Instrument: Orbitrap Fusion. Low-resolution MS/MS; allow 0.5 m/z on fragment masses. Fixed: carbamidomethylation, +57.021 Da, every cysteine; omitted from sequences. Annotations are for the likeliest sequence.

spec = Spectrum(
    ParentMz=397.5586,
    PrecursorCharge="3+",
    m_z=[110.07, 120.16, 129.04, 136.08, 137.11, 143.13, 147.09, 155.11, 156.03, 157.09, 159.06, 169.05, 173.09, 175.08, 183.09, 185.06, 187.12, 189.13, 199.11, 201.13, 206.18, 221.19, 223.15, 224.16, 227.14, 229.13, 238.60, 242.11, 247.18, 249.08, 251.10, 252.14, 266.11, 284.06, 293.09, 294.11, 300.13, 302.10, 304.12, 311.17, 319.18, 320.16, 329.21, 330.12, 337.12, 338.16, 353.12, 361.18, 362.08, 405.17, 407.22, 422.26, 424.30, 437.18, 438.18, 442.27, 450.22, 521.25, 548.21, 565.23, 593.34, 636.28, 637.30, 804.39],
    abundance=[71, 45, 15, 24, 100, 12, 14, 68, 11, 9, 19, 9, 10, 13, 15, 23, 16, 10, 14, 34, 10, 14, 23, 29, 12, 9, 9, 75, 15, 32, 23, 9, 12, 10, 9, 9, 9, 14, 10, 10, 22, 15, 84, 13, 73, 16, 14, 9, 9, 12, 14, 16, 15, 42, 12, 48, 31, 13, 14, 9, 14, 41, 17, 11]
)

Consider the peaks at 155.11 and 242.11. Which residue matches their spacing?
Difference 87.00, in line with serine (S) (residue mass 87.03).

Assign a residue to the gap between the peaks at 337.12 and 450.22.
They sit 113.10 apart, and that matches leucine or isoleucine (L/I) (residue mass 113.08).

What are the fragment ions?
155.11 is y(1), 242.11 is y(2), 329.21 is y(3), 442.27 is y(4), 337.12 is b(3), 169.05 is b(3) 2+, 450.22 is b(4), 521.25 is b(5), 636.28 is b(6), 137.11 is y(1)-H2O, 224.16 is y(2)-H2O, 311.17 is y(3)-H2O, 183.09 is b(2)-NH3, 422.26 is a(4), 110.07 is immonium H, 637.30 is b(6) M+1

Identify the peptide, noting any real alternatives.
AQHLADILSSK(+8) (very strong)

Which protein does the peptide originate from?
Probable ATP-dependent RNA helicase DDX20 (DDX20, Q9UHI6), residues 322 to 332.